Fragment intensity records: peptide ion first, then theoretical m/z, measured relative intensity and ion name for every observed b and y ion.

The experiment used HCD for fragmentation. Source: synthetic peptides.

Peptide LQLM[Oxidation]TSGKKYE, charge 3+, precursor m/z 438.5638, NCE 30
959.450	11 "y8"
812.415	50 "y7"
711.367	26 "y6"
624.335	21 "y5"
600.800	31 "y10++"
567.314	6 "y4"
536.771	100 "y9++"
502.284	10 "b9++"
480.229	39 "y8++"
439.219	49 "y3"
438.236	69 "b8++"
406.711	18 "y7++"
356.187	5 "y6++"
355.234	4 "b3"
311.124	32 "y2"
242.150	52 "b2"
148.060	19 "y1"

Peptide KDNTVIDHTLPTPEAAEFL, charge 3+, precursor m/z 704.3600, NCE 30
1335.690	7 "b12"
1137.590	30 "b10"
1024.506	6 "b9"
990.489	10 "b18++"
916.955	90 "b17++"
852.434	65 "b16++"
816.915	69 "b15++"
786.399	8 "b7"
781.396	76 "b14++"
668.349	53 "b12++"
617.825	6 "b11++"
569.299	14 "b10++"
558.288	7 "b5"
512.757	8 "b9++"
408.213	5 "y3"
279.170	100 "y2"
244.129	5 "b2"
132.102	50 "y1"

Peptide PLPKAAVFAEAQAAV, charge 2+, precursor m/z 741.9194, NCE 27
1294.715	3 "b13"
1272.695	9 "y13"
1223.678	12 "b12"
1095.620	30 "b11"
1024.583	23 "b10"
895.540	20 "b9"
824.503	17 "b8"
806.404	3 "y8"
683.380	22 "b14++"
677.434	26 "b7"
659.336	2 "y7"
647.861	100 "b13++"
636.851	17 "y13++"
612.343	100 "b12++"
548.313	52 "b11++"
512.795	57 "b10++"
507.329	4 "b5"
459.256	4 "y5"
448.274	8 "b9++"
436.292	3 "b4"
412.755	2 "b8++"
388.219	9 "y4"
260.160	9 "y3"
211.144	34 "b2"
189.123	10 "y2"
118.086	5 "y1"

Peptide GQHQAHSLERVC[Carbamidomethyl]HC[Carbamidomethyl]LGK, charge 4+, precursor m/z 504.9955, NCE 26
847.914	3 "y14++"
783.885	6 "y13++"
770.863	2 "b13++"
748.366	1 "y12++"
679.837	33 "y11++"
636.321	10 "y10++"
624.290	9 "b16+++"
611.298	100 "y15+++"
605.283	9 "b15+++"
579.779	1 "y9++"
567.588	9 "b14+++"
565.612	7 "y14+++"
522.926	4 "y13+++"
522.242	1 "b5"
514.244	3 "b13+++"
499.247	11 "y12+++"
453.560	2 "y11+++"
373.670	3 "b7++"
330.154	16 "b6++"
323.146	2 "b3"
204.134	6 "y2"
186.087	12 "b2"
147.113	6 "y1"

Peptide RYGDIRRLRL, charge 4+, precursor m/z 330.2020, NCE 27
492.220	36 "b4"
377.193	2 "b3"
357.248	3 "y5++"
276.196	100 "y6+++"
238.501	22 "y5+++"

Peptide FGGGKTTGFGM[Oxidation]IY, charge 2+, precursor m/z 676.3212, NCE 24
1204.567	4 "y12"
1170.561	6 "b12"
1147.545	4 "y11"
1090.524	1 "y10"
1057.477	47 "b11"
910.442	17 "b10"
905.407	1 "y8"
853.420	16 "b9"
804.360	2 "y7"
706.352	5 "b8"
703.312	3 "y6"
649.330	8 "b7"
646.291	2 "y5"
602.787	1 "y12++"
585.784	23 "b12++"
574.276	2 "y11++"
548.283	4 "b6"
529.242	100 "b11++"
499.222	5 "y4"
455.725	15 "b10++"
447.235	4 "b5"
442.201	3 "y3"
319.140	2 "b4"
295.165	30 "y2"
262.119	2 "b3"
205.097	6 "b2"
182.081	8 "y1"

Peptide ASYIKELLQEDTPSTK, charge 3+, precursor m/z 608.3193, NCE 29
1388.727	2 "y12"
1260.632	10 "y11"
1131.589	8 "y10"
1046.588	4 "b9"
1018.505	13 "y9"
918.529	38 "b8"
905.421	52 "y8"
876.457	20 "y15++"
832.941	48 "y14++"
805.445	67 "b7"
777.362	100 "y7"
751.409	39 "y13++"
696.356	2 "b12++"
694.867	53 "y12++"
692.361	21 "b6"
648.320	54 "y6"
588.319	1 "b10++"
563.319	3 "b5"
533.293	38 "y5"
523.798	3 "b9++"
509.756	3 "y9++"
459.768	4 "b8++"
453.214	11 "y8++"
435.224	12 "b4"
432.245	72 "y4"
403.226	3 "b7++"
335.193	6 "y3"
322.140	14 "b3"
248.160	5 "y2"
159.076	27 "b2"
147.113	16 "y1"

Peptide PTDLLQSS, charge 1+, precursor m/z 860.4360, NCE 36
755.393	5 "b7"
668.361	16 "b6"
540.303	41 "b5"
434.225	4 "y4"
427.219	100 "b4"
321.140	9 "y3"
314.135	97 "b3"
199.108	18 "b2"

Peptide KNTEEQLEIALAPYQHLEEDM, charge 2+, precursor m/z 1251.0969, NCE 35
1416.646	6 "y12"
1345.609	6 "y11"
1340.706	19 "b12"
1269.668	16 "b11"
1232.525	21 "y10"
1161.488	72 "y9"
1156.584	29 "b10"
1085.547	31 "b9"
972.463	45 "b8"
901.372	15 "y7"
843.421	37 "b7"
773.313	100 "y6"
765.369	4 "y13++"
730.337	30 "b6"
673.308	6 "y11++"
636.255	5 "y5"
635.338	4 "b11++"
602.278	33 "b5"
578.796	9 "b10++"
473.235	20 "b4"
394.128	4 "y3"
344.193	15 "b3"
265.085	6 "y2"
150.058	6 "y1"

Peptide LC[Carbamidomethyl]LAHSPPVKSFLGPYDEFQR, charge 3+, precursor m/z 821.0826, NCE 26
1779.906	2 "y15"
1507.809	2 "b14"
1486.733	4 "y12"
1358.638	24 "y11"
1337.703	3 "b12"
1271.605	10 "y10"
1174.578	2 "y20++"
1124.537	33 "y9"
1103.603	5 "b10"
1094.563	11 "y19++"
1038.021	10 "y18++"
1011.453	100 "y8"
1006.501	3 "b18++"
1002.502	16 "y17++"
975.508	31 "b9"
954.432	53 "y7"
941.980	3 "b17++"
933.973	21 "y16++"
890.457	58 "y15++"
884.466	2 "b16++"
857.379	4 "y6"
841.930	3 "y14++"
779.387	3 "b7"
754.408	10 "b14++"
743.870	10 "y12++"
725.897	27 "b13++"
694.315	8 "y5"
682.334	35 "b6"
679.822	2 "y11++"
669.355	15 "b12++"
595.821	18 "b11++"
595.302	14 "b5"
579.289	13 "y4"
562.772	3 "y9++"
552.305	4 "b10++"
506.230	6 "y8++"
477.719	9 "y7++"
458.243	5 "b4"
450.246	4 "y3"
387.206	14 "b3"
274.122	21 "b2"
175.119	5 "y1"